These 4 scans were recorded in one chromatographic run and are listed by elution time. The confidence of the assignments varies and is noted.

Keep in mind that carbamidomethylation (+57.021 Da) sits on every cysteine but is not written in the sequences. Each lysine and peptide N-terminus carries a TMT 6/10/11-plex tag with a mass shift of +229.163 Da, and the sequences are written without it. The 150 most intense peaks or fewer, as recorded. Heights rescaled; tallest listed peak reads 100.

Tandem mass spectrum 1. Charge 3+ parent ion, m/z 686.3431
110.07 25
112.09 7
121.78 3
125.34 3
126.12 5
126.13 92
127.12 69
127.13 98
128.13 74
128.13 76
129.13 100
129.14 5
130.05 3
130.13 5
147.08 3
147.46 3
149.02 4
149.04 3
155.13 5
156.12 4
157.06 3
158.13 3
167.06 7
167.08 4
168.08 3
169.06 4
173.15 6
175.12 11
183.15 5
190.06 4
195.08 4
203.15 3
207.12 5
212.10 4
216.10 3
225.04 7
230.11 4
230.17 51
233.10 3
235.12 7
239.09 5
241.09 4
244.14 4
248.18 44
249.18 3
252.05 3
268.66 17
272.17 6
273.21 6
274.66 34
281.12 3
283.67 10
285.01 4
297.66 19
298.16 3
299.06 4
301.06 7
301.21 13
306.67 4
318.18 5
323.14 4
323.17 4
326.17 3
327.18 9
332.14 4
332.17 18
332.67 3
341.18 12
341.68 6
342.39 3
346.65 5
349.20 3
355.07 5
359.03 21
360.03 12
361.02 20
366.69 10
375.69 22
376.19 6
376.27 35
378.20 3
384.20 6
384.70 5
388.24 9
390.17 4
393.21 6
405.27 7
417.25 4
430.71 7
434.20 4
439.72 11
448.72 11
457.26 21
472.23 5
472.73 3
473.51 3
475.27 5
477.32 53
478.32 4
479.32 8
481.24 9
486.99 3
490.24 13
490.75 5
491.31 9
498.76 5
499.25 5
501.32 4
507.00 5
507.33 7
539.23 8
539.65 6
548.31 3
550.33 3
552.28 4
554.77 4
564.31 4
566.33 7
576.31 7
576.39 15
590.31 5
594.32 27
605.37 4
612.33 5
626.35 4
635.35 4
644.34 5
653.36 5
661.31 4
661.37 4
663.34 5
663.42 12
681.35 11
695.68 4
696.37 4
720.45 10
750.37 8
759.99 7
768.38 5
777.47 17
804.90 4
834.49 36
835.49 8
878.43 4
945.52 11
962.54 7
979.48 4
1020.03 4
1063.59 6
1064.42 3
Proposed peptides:
  ASSHS(ph)SQTQGGGSVTK 90%
  ASS(ph)HSSQTQGGGSVTK 10%
Same sequence; the site is what is uncertain.
Mods: phosphorylation on S5
Matched intensity: 59%
Cleavages seen: 14 of 15
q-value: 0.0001
From protein: Prelamin-A/C (LMNA, P02545)
Organism: Homo sapiens
Order taken from the database: S6-Q7
Fragment assignments, assuming the first: 376.27 y1 | 477.32 y2 | 576.39 y3 | 663.42 y4 | 720.45 y5 | 777.47 y6 | 834.49 y7 | 962.54 y8 | 1063.59 y9 | 301.21 b1 | 388.24 b2 | 475.27 b3 | 612.33 b4 | 306.67 b4 2+ | 390.17 b5 2+ | 945.52 y8-NH3 | 457.26 b3-H2O | 594.32 b4-H2O | 297.66 b4-H2O 2+ | 681.35 b5-H3PO4 | 341.18 b5-H3PO4 2+ | 768.38 b6-H3PO4 | 384.70 b6-H3PO4 2+ | 448.72 b7-H3PO4 2+ | 499.25 b8-H3PO4 2+ | 539.23 b8-H2O 2+ | 273.21 a1 | 110.07 Imm-H | 230.17 tag ion | 126.12 tag reporter | 126.13 tag reporter | 127.12 tag reporter | 127.13 tag reporter | 128.13 tag reporter | 128.13 tag reporter | 129.13 tag reporter | 129.14 tag reporter | 130.13 tag reporter | 298.16 b4-H2O 2+ M+1 | 341.68 b5-H3PO4 2+ M+1 | 478.32 y2 M+1 | 835.49 y7 M+1

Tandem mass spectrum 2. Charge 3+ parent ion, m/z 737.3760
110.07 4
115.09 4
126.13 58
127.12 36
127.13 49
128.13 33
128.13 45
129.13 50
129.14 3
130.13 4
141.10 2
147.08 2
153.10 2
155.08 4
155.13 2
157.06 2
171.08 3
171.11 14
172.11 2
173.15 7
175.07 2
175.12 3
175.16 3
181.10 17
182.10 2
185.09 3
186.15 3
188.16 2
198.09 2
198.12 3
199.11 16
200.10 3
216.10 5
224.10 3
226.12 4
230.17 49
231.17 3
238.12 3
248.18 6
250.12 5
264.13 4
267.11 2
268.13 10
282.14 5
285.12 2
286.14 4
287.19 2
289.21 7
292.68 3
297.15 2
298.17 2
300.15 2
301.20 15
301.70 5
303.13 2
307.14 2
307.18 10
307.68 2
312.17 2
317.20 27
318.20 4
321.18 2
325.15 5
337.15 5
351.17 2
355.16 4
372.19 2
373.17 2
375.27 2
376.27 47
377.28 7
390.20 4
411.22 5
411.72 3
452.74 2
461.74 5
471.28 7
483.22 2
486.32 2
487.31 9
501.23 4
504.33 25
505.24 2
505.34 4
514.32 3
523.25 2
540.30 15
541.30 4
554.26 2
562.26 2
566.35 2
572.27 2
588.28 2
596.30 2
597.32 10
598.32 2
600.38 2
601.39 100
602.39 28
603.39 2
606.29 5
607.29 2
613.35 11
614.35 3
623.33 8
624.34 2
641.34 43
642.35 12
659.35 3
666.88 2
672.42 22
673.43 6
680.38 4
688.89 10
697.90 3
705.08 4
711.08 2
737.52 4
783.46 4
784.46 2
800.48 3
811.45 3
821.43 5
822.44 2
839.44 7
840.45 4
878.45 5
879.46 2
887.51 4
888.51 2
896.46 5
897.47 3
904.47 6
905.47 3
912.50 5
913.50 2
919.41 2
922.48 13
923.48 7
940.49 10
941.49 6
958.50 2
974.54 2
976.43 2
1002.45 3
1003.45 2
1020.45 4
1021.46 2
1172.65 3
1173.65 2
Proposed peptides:
  SPGST(ph)PTTPTSSQAPQK 50%
  SPGS(ph)TPTTPTSSQAPQK 40%
Same sequence; the site is what is uncertain.
From protein: Nuclear pore complex protein Nup214 (NUP214, P35658)
Organism: Homo sapiens
Fragment assignments, assuming the first: 376.27 y1 | 504.33 y2 | 601.39 y3 | 301.20 y3 2+ | 672.42 y4 | 800.48 y5 | 887.51 y6 | 974.54 y7 | 1172.65 y9 | 317.20 b1 | 471.28 b3 | 486.32 y2-H2O | 487.31 y2-NH3 | 292.68 y3-NH3 2+ | 783.46 y5-NH3 | 821.43 y14-H3PO4 2+ | 540.30 b4-H2O | 641.34 b5-H3PO4 | 839.44 b7-H3PO4 | 919.41 b7-H2O | 940.49 b8-H3PO4 | 1020.45 b8-H2O | 289.21 a1 | 147.08 internal SS-CO | 155.08 internal PG | 157.06 internal SS-H2O | 171.11 internal PT-CO | 172.11 internal QA-CO | 175.07 internal SS | 181.10 internal PT-H2O | 198.09 internal SQ-H2O | 198.12 internal PQ-CO | 199.11 internal PT | 200.10 internal QA | 216.10 internal SQ | 226.12 internal PQ | 268.13 internal PTS-H2O | 282.14 internal PTT-H2O | 285.12 internal SSQ-H2O | 286.14 internal PTS | 297.15 internal QAP | 300.15 internal PTT | 303.13 internal SSQ | 373.17 internal PTSS | 501.23 internal PTSSQ | 572.27 internal PTSSQA | 230.17 tag ion | 126.13 tag reporter | 127.12 tag reporter | 127.13 tag reporter | 128.13 tag reporter | 128.13 tag reporter | 129.13 tag reporter | 129.14 tag reporter | 130.13 tag reporter | 182.10 internal PT-H2O M+1 | 231.17 tag ion M+1 | 301.70 y3 2+ M+1 | 318.20 b1 M+1 | 377.28 y1 M+1 | 505.34 y2 M+1 | 541.30 b4-H2O M+1 | 602.39 y3 M+1 | 603.39 y3 M+2 | 642.35 b5-H3PO4 M+1 | 673.43 y4 M+1 | 784.46 y5-NH3 M+1 | 840.45 b7-H3PO4 M+1 | 888.51 y6 M+1 | 941.49 b8-H3PO4 M+1 | 1021.46 b8-H2O M+1 | 1173.65 y9 M+1

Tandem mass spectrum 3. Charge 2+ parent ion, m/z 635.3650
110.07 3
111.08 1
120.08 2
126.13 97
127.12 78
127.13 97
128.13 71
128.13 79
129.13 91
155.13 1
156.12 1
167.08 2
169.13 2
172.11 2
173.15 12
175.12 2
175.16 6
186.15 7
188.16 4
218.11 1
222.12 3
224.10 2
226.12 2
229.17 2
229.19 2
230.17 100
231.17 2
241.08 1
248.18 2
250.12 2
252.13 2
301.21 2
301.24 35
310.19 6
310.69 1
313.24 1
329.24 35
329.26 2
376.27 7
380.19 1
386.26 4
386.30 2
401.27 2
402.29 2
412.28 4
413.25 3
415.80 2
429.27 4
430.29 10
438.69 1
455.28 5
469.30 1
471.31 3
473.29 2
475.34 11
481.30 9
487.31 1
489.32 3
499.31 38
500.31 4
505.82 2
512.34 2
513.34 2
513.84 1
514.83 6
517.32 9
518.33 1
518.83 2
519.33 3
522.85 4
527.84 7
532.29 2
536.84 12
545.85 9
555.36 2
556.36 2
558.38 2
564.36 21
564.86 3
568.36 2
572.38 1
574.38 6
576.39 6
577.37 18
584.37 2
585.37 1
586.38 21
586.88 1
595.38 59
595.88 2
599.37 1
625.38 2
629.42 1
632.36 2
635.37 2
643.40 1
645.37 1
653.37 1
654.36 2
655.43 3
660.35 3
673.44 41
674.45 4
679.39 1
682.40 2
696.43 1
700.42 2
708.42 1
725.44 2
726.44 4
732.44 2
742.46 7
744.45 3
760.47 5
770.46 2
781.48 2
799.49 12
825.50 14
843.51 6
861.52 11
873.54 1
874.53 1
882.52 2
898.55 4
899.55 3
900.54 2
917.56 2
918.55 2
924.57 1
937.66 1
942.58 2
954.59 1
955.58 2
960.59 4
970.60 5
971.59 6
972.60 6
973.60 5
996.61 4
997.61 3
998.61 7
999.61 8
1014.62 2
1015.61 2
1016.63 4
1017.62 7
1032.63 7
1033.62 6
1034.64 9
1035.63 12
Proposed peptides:
  VTS(ph)PTKV 98%
Mods: phosphorylation on S3
Matched intensity: 63%
Cleavages seen: 5 of 6
From protein: Caldesmon (CALD1, Q05682)
Organism: Homo sapiens
Order taken from the database: K6-V7
Fragment assignments: 475.34 y2 | 576.39 y3 | 673.44 y4 | 329.24 b1 | 430.29 b2 | 558.38 y3-H2O | 655.43 y4-H2O | 742.46 y5-H3PO4 | 843.51 y6-H3PO4 | 412.28 b2-H2O | 499.31 b3-H3PO4 | 527.84 b6-H3PO4 2+ | 301.24 a1 | 402.29 a2 | 586.38 prec-H3PO4 2+ | 635.37 prec 2+ | 556.36 internal PTK | 230.17 tag ion | 126.13 tag reporter | 127.12 tag reporter | 127.13 tag reporter | 128.13 tag reporter | 128.13 tag reporter | 129.13 tag reporter | 231.17 tag ion M+1 | 500.31 b3-H3PO4 M+1 | 586.88 prec-H3PO4 2+ M+1 | 674.45 y4 M+1

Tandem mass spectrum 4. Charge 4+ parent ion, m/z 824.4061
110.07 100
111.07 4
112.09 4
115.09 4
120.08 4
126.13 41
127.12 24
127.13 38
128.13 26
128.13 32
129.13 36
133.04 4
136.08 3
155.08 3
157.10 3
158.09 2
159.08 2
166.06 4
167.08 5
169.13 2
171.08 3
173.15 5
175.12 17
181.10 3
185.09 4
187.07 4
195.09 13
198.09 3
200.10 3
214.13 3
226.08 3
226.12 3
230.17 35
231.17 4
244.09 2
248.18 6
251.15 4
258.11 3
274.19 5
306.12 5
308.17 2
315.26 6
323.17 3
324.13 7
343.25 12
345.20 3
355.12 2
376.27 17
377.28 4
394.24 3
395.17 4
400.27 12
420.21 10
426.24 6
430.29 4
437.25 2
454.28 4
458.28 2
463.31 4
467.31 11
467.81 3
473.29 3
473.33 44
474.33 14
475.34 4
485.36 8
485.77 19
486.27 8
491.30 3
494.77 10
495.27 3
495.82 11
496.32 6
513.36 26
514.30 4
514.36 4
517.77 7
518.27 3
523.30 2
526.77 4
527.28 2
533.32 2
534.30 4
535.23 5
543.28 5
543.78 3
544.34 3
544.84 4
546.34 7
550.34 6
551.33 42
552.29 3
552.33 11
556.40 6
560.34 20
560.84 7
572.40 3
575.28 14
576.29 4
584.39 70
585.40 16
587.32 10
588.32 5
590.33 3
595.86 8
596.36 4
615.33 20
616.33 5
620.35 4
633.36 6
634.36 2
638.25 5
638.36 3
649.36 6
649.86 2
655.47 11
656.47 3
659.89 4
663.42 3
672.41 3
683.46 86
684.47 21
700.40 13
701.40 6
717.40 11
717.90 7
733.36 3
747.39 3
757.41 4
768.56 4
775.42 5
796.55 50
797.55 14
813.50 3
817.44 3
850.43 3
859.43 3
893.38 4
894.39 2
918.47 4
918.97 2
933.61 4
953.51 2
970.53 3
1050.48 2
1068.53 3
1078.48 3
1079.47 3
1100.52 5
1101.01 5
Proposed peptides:
  LGIAVIHGEAQDAESDLVDGRHS(ph)PPM(ox)VR 98%
Mods: phosphorylation on S23 and oxidation on M26
Matched intensity: 69%
Cleavages seen: 17 of 27
From protein: Phosphoribosyl pyrophosphate synthase-associated protein 2 (PRPSAP2, O60256)
Organism: Homo sapiens
Order taken from the database: A13-E14, S15-D16, L17-S23, P24-M26
Fragment assignments: 175.12 y1 | 274.19 y2 | 615.33 y5 | 308.17 y5 2+ | 343.25 b1 | 400.27 b2 | 513.36 b3 | 584.39 b4 | 683.46 b5 | 796.55 b6 | 933.61 b7 | 467.31 b7 2+ | 495.82 b8 2+ | 560.34 b9 2+ | 595.86 b10 2+ | 659.89 b11 2+ | 717.40 b12 2+ | 817.44 b14 2+ | 918.47 b16 2+ | 158.09 y1-NH3 | 454.28 y4-CH4SO | 517.77 y9-H3PO4 2+ | 575.28 y10-H3PO4 2+ | 1079.47 y19-H2O 2+ | 551.33 b9-H2O 2+ | 315.26 a1 | 485.36 a3 | 556.40 a4 | 655.47 a5 | 768.56 a6 | 159.08 internal GE-CO | 187.07 internal GE | 195.09 internal HG | 200.10 internal AQ | 214.13 internal GR | 244.09 internal QD | 251.15 internal IH | 258.11 internal GEA | 306.12 internal HGE-H2O | 324.13 internal HGE | 395.17 internal HGEA | 110.07 Imm-H | 112.09 Imm-R-NH3 | 230.17 tag ion | 126.13 tag reporter | 127.12 tag reporter | 127.13 tag reporter | 128.13 tag reporter | 128.13 tag reporter | 129.13 tag reporter | 111.07 Imm-H M+1 | 231.17 tag ion M+1 | 467.81 b7 2+ M+1 | 496.32 b8 2+ M+1 | 514.36 b3 M+1 | 518.27 y9-H3PO4 2+ M+1 | 560.84 b9 2+ M+1 | 585.40 b4 M+1 | 596.36 b10 2+ M+1 | 616.33 y5 M+1 | 656.47 a5 M+1 | 684.47 b5 M+1 | 717.90 b12 2+ M+1 | 797.55 b6 M+1 | 918.97 b16 2+ M+1

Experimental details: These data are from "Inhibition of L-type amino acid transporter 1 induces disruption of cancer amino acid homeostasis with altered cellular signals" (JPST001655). Biological source: Homo sapiens. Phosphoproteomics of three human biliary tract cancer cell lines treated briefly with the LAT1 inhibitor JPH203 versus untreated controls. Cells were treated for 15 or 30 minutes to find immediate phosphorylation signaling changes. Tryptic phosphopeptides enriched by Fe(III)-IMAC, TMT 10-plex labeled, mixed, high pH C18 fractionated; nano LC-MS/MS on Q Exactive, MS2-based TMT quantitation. Proteins were proteolysed with trypsin. The instrument used was Q Exactive.